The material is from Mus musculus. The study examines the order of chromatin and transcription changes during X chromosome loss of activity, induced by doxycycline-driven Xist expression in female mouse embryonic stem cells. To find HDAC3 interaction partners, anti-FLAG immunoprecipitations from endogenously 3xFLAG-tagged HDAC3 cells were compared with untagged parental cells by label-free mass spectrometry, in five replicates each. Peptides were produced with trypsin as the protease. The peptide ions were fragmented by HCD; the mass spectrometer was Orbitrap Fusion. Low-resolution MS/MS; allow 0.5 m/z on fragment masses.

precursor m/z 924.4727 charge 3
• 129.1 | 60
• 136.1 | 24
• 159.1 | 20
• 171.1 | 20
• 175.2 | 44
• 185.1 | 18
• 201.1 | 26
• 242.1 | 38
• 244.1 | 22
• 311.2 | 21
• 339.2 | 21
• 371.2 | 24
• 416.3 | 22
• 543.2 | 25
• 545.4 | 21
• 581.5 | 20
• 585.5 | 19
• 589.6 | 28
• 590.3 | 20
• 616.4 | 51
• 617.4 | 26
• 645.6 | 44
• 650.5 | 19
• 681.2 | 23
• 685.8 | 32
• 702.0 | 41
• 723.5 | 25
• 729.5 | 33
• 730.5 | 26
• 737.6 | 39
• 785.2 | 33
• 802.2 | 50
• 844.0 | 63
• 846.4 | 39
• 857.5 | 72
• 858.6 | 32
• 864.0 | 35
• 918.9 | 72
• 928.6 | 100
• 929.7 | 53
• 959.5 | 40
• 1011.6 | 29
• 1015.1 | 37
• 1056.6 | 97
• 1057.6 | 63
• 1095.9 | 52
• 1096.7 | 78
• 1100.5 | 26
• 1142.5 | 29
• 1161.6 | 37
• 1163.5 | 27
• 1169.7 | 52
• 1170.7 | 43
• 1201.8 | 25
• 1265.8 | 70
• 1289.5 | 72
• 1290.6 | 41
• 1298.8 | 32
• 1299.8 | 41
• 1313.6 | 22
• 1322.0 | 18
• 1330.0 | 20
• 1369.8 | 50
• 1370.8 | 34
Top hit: KQPEAEEEVESILQQ[Deamidated]EASRLSLEK
Confidence in the match: 0.30
Other possibilities: none close
Measured neutral mass: 2770.396 Da
Peak identities:
129.1,b2²⁺ or y1-H2O
242.1,b4²⁺
371.2,y3-H2O
581.5,y10²⁺
585.5,b10²⁺
589.6,y5
645.6,y11²⁺
685.8,b12²⁺
702.0,y12²⁺
802.2,y14²⁺
918.9,p-H2O³⁺
1161.6,y10
1169.7,b10
1170.7,b10+i
1289.5,y11
1290.6,y11+i
1313.6,b23²⁺ or y23-H2O²⁺
1322.0,y23²⁺
1369.8,b12
1370.8,b12+i